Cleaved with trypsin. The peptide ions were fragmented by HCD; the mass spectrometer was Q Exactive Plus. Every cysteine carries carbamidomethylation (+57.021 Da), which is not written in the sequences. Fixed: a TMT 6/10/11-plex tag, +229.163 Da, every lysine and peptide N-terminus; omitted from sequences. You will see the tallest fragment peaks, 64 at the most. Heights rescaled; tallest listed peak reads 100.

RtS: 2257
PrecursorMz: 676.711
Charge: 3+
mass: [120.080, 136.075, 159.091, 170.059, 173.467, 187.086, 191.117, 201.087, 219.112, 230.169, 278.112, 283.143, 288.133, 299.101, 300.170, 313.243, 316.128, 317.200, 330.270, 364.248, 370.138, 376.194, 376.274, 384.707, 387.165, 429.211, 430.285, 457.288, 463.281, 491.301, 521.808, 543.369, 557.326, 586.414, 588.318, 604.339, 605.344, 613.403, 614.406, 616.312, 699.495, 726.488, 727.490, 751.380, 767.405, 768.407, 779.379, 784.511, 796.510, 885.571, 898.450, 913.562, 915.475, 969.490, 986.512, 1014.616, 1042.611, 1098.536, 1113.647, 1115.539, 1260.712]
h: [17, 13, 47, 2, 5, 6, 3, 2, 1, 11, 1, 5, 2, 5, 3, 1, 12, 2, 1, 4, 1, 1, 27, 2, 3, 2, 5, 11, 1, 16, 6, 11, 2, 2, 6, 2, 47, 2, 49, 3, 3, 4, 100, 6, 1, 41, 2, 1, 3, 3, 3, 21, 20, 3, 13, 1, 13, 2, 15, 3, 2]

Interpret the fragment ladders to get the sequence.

Converting the precursor at m/z 676.711 (3+) to neutral mass gives 2027.111 Da.

y ladder as read from the C-terminus, with water plus a proton (19.018) as the base:
y1 376.274: +357.256 = K(+229.16)
y2 491.301: +115.027 = D
y3 605.344: +114.043 = N
y4 768.407: +163.063 = Y
y5 915.475: +147.068 = F
y6 986.512: +71.037 = A
From the final y ion to the full peptide (MH+): 1041.61 = a gap, left open

b ladder, read from the N-terminal end, beginning with a proton (1.007):
b1 317.200: +316.193 = S with the terminal +229.16
b2 430.285: +113.085 = L/I
b3 543.369: +113.084 = L/I
b4 614.406: +71.037 = A
b5 727.490: +113.084 = L/I
b6 913.562: +186.072 = W
b7 1042.611: +129.049 = E
b8 1113.647: +71.036 = A
b9 1260.712: +147.065 = F

Spectrum assigned to SLLALWEAFYNDK (calc. 2027.113 Da). The mass differences alone cannot distinguish L from I.

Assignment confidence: near certain, 99%
Peak identities:
120.080 → imm F
136.075 → imm Y
159.091 → imm W
191.117 → internal AF-CO
201.087 → internal EA
219.112 → internal AF
230.169 → cleaved tag
278.112 → internal YN
288.133 → internal WE-CO
300.170 → internal LW
316.128 → internal WE
317.200 → b1
376.194 → y4-NH3^2
376.274 → y1
384.707 → y4^2
387.165 → internal WEA
429.211 → internal LWE
430.285 → b2
491.301 → y2
543.369 → b3
586.414 → a4
588.318 → y3-NH3
605.344 → y3
614.406 → b4
699.495 → a5
727.490 → b5
751.380 → y4-NH3
768.407 → y4
885.571 → a6
898.450 → y5-NH3
913.562 → b6
915.475 → y5
969.490 → y6-NH3
986.512 → y6
1014.616 → a7
1042.611 → b7
1098.536 → y7-NH3
1113.647 → b8
1260.712 → b9